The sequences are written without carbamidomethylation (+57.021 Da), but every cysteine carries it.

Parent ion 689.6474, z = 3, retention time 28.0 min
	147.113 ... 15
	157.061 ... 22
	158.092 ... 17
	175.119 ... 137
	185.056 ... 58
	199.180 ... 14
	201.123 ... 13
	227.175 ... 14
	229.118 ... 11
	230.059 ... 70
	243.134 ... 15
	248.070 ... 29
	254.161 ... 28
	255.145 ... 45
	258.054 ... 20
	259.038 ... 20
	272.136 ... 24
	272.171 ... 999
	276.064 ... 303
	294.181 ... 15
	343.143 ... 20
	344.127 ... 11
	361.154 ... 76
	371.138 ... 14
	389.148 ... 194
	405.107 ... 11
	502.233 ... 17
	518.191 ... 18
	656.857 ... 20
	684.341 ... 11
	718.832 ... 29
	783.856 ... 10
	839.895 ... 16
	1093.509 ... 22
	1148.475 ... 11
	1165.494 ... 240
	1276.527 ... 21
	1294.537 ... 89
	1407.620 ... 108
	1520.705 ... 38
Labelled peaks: 175.119 y1 +R; 272.171 y2 +P; 718.832 y12^2; 839.895 y14^2 +LE; 276.064 b2 +CD; 389.148 b3 +I; 502.233 b4 +L; 158.092 y1-NH3; 254.161 y2-H2O; 255.145 y2-NH3; 258.054 b2-H2O; 371.138 b3-H2O; 248.070 a2; 361.154 a3; 199.180 int. IL-CO; 201.123 int. DI-CO; 227.175 int. IL; 229.118 int. DI; 243.134 int. LE; 272.136 int. DR
Potential peptides:
* CDILEPTTMQGYDRDPR, fairly high
Chemical formula: C85H135N25O31S2; Error: +0.3 ppm; Matched intensity: 71%; Bonds covered: 6 of 16; Protein match: Glutamine synthetase (glnA, B6EGQ9); Taxon: Aliivibrio salmonicida; Stretches of unproven order: C1-D2, P6-D15

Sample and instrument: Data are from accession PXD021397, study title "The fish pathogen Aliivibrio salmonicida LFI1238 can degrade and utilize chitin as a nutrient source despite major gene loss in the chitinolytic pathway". The sample was obtained from Aliivibrio salmonicida LFI1238. Sample details: strain: LFI1238; medium: minimal medium with 1% beta-chitin as sole carbon source; time: mid-exponential phase. Protein digestion was performed with trypsin. Acquisition details: instrument Q Exactive, fragmentation HCD.